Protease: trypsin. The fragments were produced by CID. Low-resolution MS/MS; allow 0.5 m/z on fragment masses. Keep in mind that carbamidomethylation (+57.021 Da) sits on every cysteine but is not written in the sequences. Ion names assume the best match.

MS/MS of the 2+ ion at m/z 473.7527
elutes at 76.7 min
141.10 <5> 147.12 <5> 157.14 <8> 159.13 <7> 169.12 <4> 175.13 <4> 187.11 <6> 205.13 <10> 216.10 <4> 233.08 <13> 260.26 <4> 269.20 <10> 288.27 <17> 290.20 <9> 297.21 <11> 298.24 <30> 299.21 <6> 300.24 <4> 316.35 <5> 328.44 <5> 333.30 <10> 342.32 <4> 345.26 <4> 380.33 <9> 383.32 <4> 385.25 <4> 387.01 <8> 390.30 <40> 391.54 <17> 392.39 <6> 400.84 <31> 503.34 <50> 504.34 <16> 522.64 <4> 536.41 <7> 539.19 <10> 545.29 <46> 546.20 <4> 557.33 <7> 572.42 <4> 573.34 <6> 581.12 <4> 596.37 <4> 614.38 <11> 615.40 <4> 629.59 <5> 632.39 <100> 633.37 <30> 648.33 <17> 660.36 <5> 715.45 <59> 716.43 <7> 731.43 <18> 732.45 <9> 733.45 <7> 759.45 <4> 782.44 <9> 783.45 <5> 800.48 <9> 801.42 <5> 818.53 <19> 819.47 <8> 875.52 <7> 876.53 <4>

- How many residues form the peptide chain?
  Its length is 9 residues.

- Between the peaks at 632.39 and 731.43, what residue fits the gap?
  The difference is 99.04, which corresponds to valine (V), residue mass 99.07.

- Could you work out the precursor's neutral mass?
  Applying (m/z − 1.00728) × 2 yields 945.491 Da.

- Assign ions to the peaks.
  147.12 y1; 333.30 y2; 390.30 y3; 503.34 y4; 632.39 y5; 731.43 y6; 818.53 y7; 875.52 y8; 216.10 b3; 557.33 b6; 614.38 b7; 800.48 b8; 297.21 b4-H2O; 596.37 b7-H2O; 782.44 b8-H2O; 159.13 immonium W; 504.34 y4 iso1; 633.37 y5 iso1; 732.45 y6 iso1; 783.45 b8-H2O iso1; 819.47 y7 iso1; 876.53 y8 iso1

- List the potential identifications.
  AGSVELGWK (prob. 99%)

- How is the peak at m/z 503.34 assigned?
  The ion y4 gives the peak at m/z 503.34; it corresponds to the last 4 residues (LGWK), charge 1+.

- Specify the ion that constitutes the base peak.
  m/z 632.39: y5, the last 5 residues (ELGWK), charge 1+.

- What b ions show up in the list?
  b3, b6, b7 and b8.

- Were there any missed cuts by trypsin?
  None.